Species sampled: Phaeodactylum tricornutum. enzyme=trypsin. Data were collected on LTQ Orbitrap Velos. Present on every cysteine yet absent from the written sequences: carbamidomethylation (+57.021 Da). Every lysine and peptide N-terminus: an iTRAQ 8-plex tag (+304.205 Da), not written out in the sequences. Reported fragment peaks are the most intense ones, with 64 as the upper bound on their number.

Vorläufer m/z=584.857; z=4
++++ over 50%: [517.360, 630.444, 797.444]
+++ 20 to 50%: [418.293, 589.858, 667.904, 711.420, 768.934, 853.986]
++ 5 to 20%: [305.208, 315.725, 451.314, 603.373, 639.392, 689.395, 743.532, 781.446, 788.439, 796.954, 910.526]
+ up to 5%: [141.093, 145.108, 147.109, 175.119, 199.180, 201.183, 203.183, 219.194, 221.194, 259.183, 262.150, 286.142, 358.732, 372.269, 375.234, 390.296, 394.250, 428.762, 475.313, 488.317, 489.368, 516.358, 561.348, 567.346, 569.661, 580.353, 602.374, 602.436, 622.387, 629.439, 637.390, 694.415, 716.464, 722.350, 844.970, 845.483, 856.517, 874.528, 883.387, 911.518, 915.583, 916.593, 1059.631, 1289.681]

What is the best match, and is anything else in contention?
- IVLIGDSGVGKSNLLSR: 0.99

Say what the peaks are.
175.12 y1 | 262.15 y2 | 375.23 y3 | 390.30 a1 | 418.29 b1 | 488.32 y4 | 489.37 a2 | 517.36 b2 | 561.35 y7^2+ | 569.66 y14^3+ | 580.35 parent-18^4+ | 589.86 y8^2+ | 630.44 b3 | 639.39 y9^2+ | 667.90 y10^2+ | 689.40 y6 | 711.42 y11^2+ | 743.53 b4 | 768.93 y12^2+ | 788.44 y13-18^2+ | 797.44 y13^2+ | 844.97 y14-18^2+ | 853.99 y14^2+ | 910.53 y15^2+ | 915.58 b6 | 916.59 b6 M+1 | 1059.63 b8

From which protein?
Uncharacterized protein (PTTT1_LOCUS17325, A0A8J9X3R6), residues 15 to 31.

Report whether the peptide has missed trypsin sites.
The sequence shows 1: after K11.

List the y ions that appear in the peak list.
y1, y2, y3, y4, y6, y7, y8, y9, y10, y11, y12, y13, y14 and y15.

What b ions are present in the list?
b1, b2, b3, b4, b6 and b8.